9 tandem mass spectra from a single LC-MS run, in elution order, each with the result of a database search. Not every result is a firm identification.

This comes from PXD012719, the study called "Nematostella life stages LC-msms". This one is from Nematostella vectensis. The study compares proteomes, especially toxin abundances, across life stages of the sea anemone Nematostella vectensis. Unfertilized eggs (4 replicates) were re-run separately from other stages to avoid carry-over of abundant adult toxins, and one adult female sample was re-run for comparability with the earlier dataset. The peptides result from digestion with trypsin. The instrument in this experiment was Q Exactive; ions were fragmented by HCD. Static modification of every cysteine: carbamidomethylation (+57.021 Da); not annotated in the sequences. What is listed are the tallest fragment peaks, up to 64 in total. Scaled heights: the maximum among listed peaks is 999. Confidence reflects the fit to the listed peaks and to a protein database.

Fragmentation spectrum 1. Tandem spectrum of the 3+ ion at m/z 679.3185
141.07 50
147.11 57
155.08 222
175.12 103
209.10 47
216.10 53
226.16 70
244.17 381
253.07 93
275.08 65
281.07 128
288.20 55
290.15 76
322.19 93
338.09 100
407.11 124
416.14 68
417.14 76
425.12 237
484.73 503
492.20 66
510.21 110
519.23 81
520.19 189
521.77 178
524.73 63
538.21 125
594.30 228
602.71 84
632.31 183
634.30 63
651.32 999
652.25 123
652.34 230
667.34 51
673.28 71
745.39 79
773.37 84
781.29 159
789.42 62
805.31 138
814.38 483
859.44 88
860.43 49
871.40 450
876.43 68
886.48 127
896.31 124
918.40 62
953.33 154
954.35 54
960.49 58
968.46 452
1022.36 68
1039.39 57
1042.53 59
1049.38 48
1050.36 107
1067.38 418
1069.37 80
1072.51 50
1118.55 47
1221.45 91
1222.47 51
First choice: ADCTKNDIGTTNLLCDPK, probability 0.90
Peak assignments: 147.11 [y1], 244.17 [y2], 519.23 [y4], 632.31 [y5], 745.39 [y6], 859.44 [y7], 960.49 [y8], 1118.55 [y10], 805.31 [b7], 918.40 [b8], 226.16 [y2-H2O]

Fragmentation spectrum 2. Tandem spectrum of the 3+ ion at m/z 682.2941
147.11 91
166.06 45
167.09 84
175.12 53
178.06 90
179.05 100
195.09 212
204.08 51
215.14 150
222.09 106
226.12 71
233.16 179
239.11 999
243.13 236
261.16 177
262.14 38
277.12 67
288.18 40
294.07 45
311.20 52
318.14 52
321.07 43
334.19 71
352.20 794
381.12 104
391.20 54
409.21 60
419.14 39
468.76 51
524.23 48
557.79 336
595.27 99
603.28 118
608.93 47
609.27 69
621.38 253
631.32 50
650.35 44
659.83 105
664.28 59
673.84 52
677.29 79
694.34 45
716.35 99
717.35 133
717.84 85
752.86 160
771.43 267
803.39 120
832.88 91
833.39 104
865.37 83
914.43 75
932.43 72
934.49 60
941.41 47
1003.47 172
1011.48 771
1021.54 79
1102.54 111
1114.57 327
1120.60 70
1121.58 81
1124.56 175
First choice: YGCCADGFPALRPGKTDC, probability 0.99
Peak assignments: 179.05 [y1], 294.07 [y2], 677.29 [y6], 833.39 [y7], 1114.57 [y10], 557.79 [y10(2+)], 631.32 [y11(2+)], 659.83 [y12(2+)], 752.86 [y14(2+)], 832.88 [y15(2+)], 608.93 [y16(3+)], 941.41 [y17(2+)], 381.12 [b3], 609.27 [y16(3+) isotope]

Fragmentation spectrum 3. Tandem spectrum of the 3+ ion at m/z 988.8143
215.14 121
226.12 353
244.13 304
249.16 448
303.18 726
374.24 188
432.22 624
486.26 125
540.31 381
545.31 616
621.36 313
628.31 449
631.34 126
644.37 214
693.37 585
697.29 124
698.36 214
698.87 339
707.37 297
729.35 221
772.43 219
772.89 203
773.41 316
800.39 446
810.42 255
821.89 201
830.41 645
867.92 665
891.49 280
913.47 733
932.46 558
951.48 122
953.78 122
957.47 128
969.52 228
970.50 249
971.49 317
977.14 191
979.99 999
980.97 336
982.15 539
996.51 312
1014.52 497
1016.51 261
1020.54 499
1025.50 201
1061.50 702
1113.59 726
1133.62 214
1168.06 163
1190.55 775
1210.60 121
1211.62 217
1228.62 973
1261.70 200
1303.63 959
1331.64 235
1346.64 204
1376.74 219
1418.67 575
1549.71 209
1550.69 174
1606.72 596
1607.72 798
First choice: ENRLDTALTVDKGMDLEECQVIEQR isolated at M+2, probability 0.99
Peak assignments: 303.18 [y2], 432.22 [y3], 545.31 [y4], 644.37 [y5], 772.43 [y6], 932.46 [y7], 1061.50 [y8], 1190.55 [y9], 1303.63 [y10], 1549.71 [y12], 1606.72 [y13], 867.92 [y14(2+)], 1168.06 [y20(2+)], 628.31 [b5], 729.35 [b6], 800.39 [b7], 913.47 [b8], 1014.52 [b9], 1113.59 [b10], 1228.62 [b11], 707.37 [b13(2+)], 772.89 [b14(2+)], 830.41 [b15(2+)], 951.48 [b17(2+)], 996.51 [b9-H2O], 1210.60 [b11-H2O], 698.36 [b13-H2O(2+)], 821.89 [b15-NH3(2+)], 982.15 [precursor-H2O(3+)], 215.14 [int(LT)], 244.13 [int(DK)], 698.87 [b13-H2O(2+) isotope], 1607.72 [y13 isotope]

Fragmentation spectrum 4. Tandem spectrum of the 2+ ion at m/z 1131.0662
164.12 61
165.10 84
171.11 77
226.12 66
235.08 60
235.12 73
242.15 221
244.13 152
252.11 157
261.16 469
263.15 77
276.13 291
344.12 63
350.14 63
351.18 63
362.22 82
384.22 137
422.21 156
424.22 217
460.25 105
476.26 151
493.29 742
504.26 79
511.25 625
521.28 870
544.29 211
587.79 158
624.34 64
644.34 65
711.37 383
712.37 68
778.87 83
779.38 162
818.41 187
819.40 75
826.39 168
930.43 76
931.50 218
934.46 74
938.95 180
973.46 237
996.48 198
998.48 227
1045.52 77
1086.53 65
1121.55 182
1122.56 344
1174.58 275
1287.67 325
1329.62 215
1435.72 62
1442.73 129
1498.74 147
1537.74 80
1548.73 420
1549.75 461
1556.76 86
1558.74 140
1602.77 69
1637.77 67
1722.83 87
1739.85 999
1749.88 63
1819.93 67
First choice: VAVNHPAEINEIFDSISYNK isolated at M+1, probability 0.99
Peak assignments: 261.16 [y2], 424.22 [y3], 511.25 [y4], 624.34 [y5], 711.37 [y6], 826.39 [y7], 973.46 [y8], 1086.53 [y9], 1329.62 [y11], 1442.73 [y12], 1739.85 [y15], 938.95 [y16(2+)], 1045.52 [y18(2+)], 171.11 [b2], 384.22 [b4], 521.28 [b5], 818.41 [b8], 931.50 [b9], 1174.58 [b11], 587.79 [b11(2+)], 1287.67 [b12], 644.34 [b12(2+)], 1549.75 [b14], 1749.88 [b16], 244.13 [y2-NH3], 1722.83 [y15-NH3], 930.43 [y16-NH3(2+)], 504.26 [b5-NH3], 493.29 [a5], 1121.55 [precursor-H2O(2+)], 235.12 [int(HP)], 252.11 [int(NH)], 350.14 [int(FDS)], 351.18 [int(VNH)], 422.21 [int(AVNH)]

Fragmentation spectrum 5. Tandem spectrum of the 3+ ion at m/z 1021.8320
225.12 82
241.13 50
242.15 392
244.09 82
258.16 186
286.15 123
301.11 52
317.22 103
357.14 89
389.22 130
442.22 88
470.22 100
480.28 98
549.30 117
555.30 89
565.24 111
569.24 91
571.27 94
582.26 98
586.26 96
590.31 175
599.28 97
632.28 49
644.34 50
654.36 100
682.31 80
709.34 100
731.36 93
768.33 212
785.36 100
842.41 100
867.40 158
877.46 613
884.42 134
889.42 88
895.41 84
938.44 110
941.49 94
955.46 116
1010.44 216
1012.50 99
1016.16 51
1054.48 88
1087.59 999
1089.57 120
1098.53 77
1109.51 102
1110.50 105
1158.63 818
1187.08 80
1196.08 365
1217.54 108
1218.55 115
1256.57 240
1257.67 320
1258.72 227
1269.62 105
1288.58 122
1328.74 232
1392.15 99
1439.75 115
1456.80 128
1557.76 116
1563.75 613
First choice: DLEGVVRFGAVNCQEDWGLCQRQGIR isolated at M+1, probability 0.35
Peak assignments: 1087.59 [y9], 1257.67 [b12], 709.34 [b13(2+)], 895.41 [b16(2+)], 1217.54 [b21(2+)]

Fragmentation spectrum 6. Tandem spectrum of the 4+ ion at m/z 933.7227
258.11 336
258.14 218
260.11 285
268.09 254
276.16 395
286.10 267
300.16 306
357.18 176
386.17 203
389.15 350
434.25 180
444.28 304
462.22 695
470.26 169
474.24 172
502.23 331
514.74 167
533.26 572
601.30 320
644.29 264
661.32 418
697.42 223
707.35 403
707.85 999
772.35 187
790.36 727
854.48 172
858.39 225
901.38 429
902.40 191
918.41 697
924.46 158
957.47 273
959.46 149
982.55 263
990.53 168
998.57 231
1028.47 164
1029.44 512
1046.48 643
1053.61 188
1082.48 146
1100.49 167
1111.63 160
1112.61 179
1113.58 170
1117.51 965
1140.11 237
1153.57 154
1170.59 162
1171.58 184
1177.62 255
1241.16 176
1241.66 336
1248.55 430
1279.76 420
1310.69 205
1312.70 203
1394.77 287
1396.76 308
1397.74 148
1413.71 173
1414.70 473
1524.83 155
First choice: AMGELVEQVTIEAKPKPAAIFEQMAQQEQAGEEK isolated at M+3, probability 0.99
Peak assignments: 276.16 [y2], 462.22 [y4], 533.26 [y5], 661.32 [y6], 790.36 [y7], 918.41 [y8], 1046.48 [y9], 1117.51 [y10], 1248.55 [y11], 260.11 [b3], 389.15 [b4], 502.23 [b5], 601.30 [b6], 957.47 [b9], 1112.61 [b21(2+)], 1241.16 [b23(2+)], 258.14 [y2-H2O], 644.29 [y6-NH3], 772.35 [y7-H2O], 901.38 [y8-NH3], 1028.47 [y9-H2O], 1029.44 [y9-NH3], 514.74 [y9-H2O(2+)], 1100.49 [y10-NH3], 1170.59 [y21-H2O(2+)], 474.24 [a5], 258.11 [int(EQ)], 300.16 [int(GEL)], 357.18 [int(VEQ)], 386.17 [int(QQE)], 470.26 [int(LVEQ)], 1241.66 [b23(2+) isotope]

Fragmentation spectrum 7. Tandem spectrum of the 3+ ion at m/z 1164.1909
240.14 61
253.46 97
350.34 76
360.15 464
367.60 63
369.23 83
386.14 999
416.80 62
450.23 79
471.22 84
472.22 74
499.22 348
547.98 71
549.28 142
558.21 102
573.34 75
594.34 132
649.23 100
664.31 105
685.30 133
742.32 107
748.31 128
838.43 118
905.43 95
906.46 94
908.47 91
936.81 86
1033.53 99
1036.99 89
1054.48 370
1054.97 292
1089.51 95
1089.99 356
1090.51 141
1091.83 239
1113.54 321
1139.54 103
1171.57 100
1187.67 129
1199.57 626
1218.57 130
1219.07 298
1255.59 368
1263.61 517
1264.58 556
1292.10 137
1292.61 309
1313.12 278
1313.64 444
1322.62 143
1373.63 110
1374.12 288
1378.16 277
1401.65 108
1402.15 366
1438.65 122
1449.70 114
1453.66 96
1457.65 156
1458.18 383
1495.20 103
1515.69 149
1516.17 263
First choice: ESPFDCEVQGDCGYAVEMIDGVIQVISCRR isolated at M+1, probability 0.90
Peak assignments: 1187.67 [y10], 594.34 [y10(2+)], 838.43 [y14(2+)], 1033.53 [y18(2+)], 1113.54 [y19(2+)], 1199.57 [y21(2+)], 1263.61 [y22(2+)], 1313.12 [y23(2+)], 1457.65 [y25(2+)], 1091.83 [y28(3+)], 558.21 [b5-H2O]

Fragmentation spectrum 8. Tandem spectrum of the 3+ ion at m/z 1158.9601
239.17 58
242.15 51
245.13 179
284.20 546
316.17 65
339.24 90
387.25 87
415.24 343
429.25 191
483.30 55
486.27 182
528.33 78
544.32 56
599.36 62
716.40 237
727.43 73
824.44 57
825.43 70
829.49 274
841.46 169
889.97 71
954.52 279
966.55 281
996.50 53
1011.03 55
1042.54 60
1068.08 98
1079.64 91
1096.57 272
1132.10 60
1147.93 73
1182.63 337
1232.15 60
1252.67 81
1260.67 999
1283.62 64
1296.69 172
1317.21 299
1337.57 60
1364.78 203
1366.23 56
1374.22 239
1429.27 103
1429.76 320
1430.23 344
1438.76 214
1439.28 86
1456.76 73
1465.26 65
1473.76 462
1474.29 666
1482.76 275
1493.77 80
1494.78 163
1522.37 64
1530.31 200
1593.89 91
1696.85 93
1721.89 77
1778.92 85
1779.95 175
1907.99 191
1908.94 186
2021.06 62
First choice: VALMLAQNIGVTELLEGEVEGEVLHLTAQAIGR isolated at M+1, probability 0.99
Peak assignments: 544.32 [y5], 716.40 [y7], 829.49 [y8], 966.55 [y9], 1079.64 [y10], 1364.78 [y13], 1721.89 [y16], 1778.92 [y17], 889.97 [y17(2+)], 1907.99 [y18], 2021.06 [y19], 1011.03 [y19(2+)], 1132.10 [y21(2+)], 1182.63 [y22(2+)], 1232.15 [y23(2+)], 1260.67 [y24(2+)], 1317.21 [y25(2+)], 1374.22 [y26(2+)], 1473.76 [y28(2+)], 1530.31 [y29(2+)], 284.20 [b3], 415.24 [b4], 528.33 [b5], 599.36 [b6], 727.43 [b7], 841.46 [b8], 1429.27 [y27-H2O(2+)], 1429.76 [y27-NH3(2+)], 1465.26 [y28-NH3(2+)], 824.44 [b8-NH3], 1456.76 [b28-H2O(2+)], 242.15 [int(AIG)], 245.13 [int(LM)], 316.17 [int(ALM)], 429.25 [int(ALML)]

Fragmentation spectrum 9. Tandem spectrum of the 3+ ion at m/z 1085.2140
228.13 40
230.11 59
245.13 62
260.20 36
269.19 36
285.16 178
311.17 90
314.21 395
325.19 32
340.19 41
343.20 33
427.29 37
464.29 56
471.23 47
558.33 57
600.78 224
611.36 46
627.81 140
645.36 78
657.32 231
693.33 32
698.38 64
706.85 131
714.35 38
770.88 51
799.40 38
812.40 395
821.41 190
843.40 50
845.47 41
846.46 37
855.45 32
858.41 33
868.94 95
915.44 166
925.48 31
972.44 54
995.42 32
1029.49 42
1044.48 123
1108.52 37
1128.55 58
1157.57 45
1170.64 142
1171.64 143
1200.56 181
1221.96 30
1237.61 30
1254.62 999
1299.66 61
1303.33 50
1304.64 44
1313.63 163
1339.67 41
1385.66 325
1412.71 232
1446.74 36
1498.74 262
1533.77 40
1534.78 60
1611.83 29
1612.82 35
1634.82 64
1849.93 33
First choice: NGIWDKEELDLVQTILMPIEGCSFGFLK isolated at M+1, probability 0.99
Peak assignments: 260.20 [y2], 464.29 [y4], 611.36 [y5], 698.38 [y6], 858.41 [y7], 915.44 [y8], 1044.48 [y9], 1157.57 [y10], 1254.62 [y11], 627.81 [y11(2+)], 1385.66 [y12], 693.33 [y12(2+)], 1498.74 [y13], 1611.83 [y14], 285.16 [b3], 471.23 [b4], 714.35 [b6], 843.40 [b7], 972.44 [b8], 1200.56 [b10], 600.78 [b10(2+)], 1313.63 [b11], 657.32 [b11(2+)], 1412.71 [b12], 706.85 [b12(2+)], 770.88 [b13(2+)], 821.41 [b14(2+)], 812.40 [b14-H2O(2+)], 868.94 [b15-H2O(2+)], 925.48 [b16-H2O(2+)], 228.13 [int(VQ)], 230.11 [int(QT)], 245.13 [int(LM)], 325.19 [int(QTI-H2O)], 340.19 [int(PIE)], 343.20 [int(QTI)], 1612.82 [y14 isotope]